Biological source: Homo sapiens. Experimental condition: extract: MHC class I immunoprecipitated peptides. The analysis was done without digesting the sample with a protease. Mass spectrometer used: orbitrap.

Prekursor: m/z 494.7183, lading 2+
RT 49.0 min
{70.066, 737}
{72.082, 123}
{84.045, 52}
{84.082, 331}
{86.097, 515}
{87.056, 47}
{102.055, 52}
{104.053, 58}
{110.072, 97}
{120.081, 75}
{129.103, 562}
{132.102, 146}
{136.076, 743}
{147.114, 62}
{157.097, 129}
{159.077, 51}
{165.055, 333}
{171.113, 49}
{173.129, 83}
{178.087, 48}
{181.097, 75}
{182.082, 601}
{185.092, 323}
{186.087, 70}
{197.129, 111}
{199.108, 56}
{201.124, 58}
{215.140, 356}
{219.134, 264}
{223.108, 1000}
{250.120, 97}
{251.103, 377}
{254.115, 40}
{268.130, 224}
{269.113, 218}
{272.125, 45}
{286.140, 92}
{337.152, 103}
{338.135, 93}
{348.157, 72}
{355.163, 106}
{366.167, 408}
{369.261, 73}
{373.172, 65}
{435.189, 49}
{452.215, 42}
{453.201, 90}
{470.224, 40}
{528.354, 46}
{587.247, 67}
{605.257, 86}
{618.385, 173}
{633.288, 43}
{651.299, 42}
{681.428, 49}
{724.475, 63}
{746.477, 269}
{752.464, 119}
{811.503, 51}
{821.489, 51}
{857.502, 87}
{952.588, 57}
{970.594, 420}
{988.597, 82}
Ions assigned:
182.082  y1 +Y
269.113  y2 +S
366.167  y3 +P
453.201  y4 +S
651.299  y6 +PT
251.103  b2 +SY
338.135  b3 +S
435.189  b4 +P
348.157  y3-H2O
633.288  y6-H2O
605.257  b6-H2O
223.108  a2
157.097  int SP-CO
171.113  int PT-CO
181.097  int PT-H2O
185.092  int SP
199.108  int PT
254.115  int SPS-H2O
268.130  int SPT-H2O
272.125  int SPS
286.140  int SPT
373.172  int SPTS
470.224  int PTSPS
70.066  imm P
136.076  imm Y
Top candidate: SYSPTSPSY - very strong, 99%
Elemental formula: C44H61N9O17 | Calculated mass: 987.4185 Da | Explained intensity: 51% | Bond coverage: 7 of 8 | Taxon: Homo sapiens